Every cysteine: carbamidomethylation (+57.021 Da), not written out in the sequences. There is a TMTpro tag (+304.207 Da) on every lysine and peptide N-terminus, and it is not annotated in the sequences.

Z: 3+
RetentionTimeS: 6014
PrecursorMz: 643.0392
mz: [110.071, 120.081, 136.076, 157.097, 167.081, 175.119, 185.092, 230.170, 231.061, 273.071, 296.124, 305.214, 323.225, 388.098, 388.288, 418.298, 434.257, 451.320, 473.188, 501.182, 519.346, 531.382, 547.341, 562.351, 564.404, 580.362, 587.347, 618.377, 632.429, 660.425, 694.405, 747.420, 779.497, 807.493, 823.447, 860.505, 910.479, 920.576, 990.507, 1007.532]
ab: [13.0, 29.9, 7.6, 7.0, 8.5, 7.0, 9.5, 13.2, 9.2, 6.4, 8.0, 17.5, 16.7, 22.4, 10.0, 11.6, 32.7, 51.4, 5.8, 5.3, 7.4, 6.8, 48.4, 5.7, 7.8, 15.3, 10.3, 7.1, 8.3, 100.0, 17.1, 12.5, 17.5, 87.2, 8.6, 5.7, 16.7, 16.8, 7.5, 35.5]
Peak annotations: 451.320 -> y1 +K, 580.362 -> y2 +E, 694.405 -> y3 +N, 823.447 -> y4 +E, 910.479 -> y5 +S, 1007.532 -> y6 +P, 434.257 -> b1 +E, 547.341 -> b2 +I, 660.425 -> b3 +L, 807.493 -> b4 +F, 920.576 -> b5 +I, 562.351 -> y2-H2O, 990.507 -> y6-NH3, 519.346 -> a2, 632.429 -> a3, 779.497 -> a4, 157.097 -> int(PS-CO), 167.081 -> int(PS-H2O), 185.092 -> int(PS), 120.081 -> immonium F, 305.214 -> whole tag
Assignment: EILFIPSENEK, firm, 99%
Modified residues: only the fixed ones | Elemental formula: C76[13C]14H145N15[15N]4O26 | Explained intensity: 75% | Protein: Peptide-N(4)-(N-acetyl-beta-glucosaminyl)asparagine amidase (Ngly1, Q9JI78) | Measured neutral mass: 1926.096 Da

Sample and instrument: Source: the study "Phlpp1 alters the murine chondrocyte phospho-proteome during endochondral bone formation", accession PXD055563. Source organism: Mus musculus. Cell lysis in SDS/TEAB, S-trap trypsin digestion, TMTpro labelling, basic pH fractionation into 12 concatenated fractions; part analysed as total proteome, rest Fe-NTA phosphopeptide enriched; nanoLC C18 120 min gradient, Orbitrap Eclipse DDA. Conditions of this sample: material: chondrocytes; extract: total protein (unenriched); fraction: 05. Peptides were generated by digestion with trypsin.